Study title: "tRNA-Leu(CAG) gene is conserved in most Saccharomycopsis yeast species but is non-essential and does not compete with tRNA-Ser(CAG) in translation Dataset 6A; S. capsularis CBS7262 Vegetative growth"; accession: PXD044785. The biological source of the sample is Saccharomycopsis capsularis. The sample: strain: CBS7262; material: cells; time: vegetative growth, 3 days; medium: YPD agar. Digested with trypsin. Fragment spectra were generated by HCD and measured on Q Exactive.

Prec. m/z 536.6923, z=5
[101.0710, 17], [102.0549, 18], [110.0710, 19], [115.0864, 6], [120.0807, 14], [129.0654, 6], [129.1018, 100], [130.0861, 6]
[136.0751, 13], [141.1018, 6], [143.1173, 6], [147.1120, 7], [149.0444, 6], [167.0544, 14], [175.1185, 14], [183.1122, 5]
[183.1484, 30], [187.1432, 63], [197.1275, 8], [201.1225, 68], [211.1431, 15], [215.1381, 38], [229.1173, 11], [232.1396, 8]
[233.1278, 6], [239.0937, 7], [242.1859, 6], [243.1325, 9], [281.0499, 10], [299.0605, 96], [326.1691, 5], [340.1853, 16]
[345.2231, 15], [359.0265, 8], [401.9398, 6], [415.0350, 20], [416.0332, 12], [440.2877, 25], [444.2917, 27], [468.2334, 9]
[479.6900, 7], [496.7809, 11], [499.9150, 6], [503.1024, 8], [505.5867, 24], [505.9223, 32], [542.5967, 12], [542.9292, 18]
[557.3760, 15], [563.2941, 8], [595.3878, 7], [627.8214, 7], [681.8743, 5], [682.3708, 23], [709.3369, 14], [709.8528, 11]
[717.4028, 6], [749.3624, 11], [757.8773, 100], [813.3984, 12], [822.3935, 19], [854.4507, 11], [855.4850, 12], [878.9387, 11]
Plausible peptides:
1. IKPLEQLTLEPYERDHC(cam)IVIGR (0.99)
Elemental formula: C119H195N33O35S
Theoretical neutral mass: 2678.4214 Da
Mass error: +1.4 ppm
Share of listed intensity explained: 36%
Bonds covered: 12 of 21
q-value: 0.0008
Protein: rRNA 2'-O-methyltransferase fibrillarin (DASC09_015990, A0AAV5QIP0)
Residues: 295-316
Neutral mass: 2678.425 Da
Residues whose order the peaks leave open: I1-K2, P3-T8, P11-Y12, R14-H16
Fragment annotation: 175.12 -> y1 +R, 232.14 -> y2 +G, 345.22 -> y3 +I, 444.29 -> y4 +V, 557.38 -> y5 +I, 717.40 -> y6 +C(cam), 563.29 -> y9²⁺ +RDH, 627.82 -> y10²⁺ +E, 757.88 -> y12²⁺ +PY, 505.59 -> y12³⁺, 822.39 -> y13²⁺ +E, 878.94 -> y14²⁺ +L, 242.19 -> b2 +IK, 749.36 -> y12-NH3²⁺, 813.40 -> y13-H2O²⁺, 340.19 -> int. PLE, 682.37 -> int. PLEQLT, 101.07 -> imm(Q), 102.05 -> imm(E), 110.07 -> imm(H), 136.08 -> imm(Y), 505.92 -> y12³⁺ iso1